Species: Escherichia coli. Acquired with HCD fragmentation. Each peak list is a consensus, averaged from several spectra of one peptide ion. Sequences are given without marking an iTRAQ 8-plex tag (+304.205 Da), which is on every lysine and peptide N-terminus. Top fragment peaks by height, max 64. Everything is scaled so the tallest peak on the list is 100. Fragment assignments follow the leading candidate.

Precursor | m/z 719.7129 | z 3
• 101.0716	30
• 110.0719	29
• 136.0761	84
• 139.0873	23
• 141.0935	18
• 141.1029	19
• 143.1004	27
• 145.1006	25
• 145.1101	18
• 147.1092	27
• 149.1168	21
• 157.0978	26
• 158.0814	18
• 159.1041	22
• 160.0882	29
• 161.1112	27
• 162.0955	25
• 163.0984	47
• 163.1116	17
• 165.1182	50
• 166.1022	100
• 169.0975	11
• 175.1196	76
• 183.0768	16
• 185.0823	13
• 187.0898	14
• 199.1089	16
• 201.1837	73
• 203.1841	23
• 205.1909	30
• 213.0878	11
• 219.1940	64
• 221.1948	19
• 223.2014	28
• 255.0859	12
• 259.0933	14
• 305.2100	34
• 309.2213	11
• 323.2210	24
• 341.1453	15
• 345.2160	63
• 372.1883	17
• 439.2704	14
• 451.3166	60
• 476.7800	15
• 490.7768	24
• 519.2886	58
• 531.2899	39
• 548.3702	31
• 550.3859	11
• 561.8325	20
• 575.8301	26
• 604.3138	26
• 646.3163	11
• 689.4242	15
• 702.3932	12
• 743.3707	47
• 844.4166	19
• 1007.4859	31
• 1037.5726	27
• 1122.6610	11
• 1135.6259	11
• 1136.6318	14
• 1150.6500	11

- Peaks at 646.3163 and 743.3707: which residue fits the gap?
  The separation is 97.0544, consistent with proline (P) at residue mass 97.0528.

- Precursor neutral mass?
  The neutral mass is 2156.117 Da, from (m/z − 1.00728) × 3.

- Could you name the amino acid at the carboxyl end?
  Arginine [R].

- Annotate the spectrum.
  {"136.0761": "imm(Y)", "175.1196": "y1", "345.2160": "b3++", "519.2886": "b6++", "743.3707": "y6", "531.2899": "y4", "305.2100": "whole tag", "1007.4859": "y8", "101.0716": "imm(Q)", "1037.5726": "b6", "575.8301": "b7++", "490.7768": "b5++", "844.4166": "y7", "372.1883": "y6++", "341.1453": "int PDQ", "689.4242": "b3", "646.3163": "y5", "1122.6610": "a7", "1150.6500": "b7"}

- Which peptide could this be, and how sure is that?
  #1 RLDYQGIYTPDQVER	almost certain, 99%

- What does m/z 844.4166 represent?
  For m/z 844.4166, the assignment is y7: the last 7 residues (TPDQVER), charge 1+.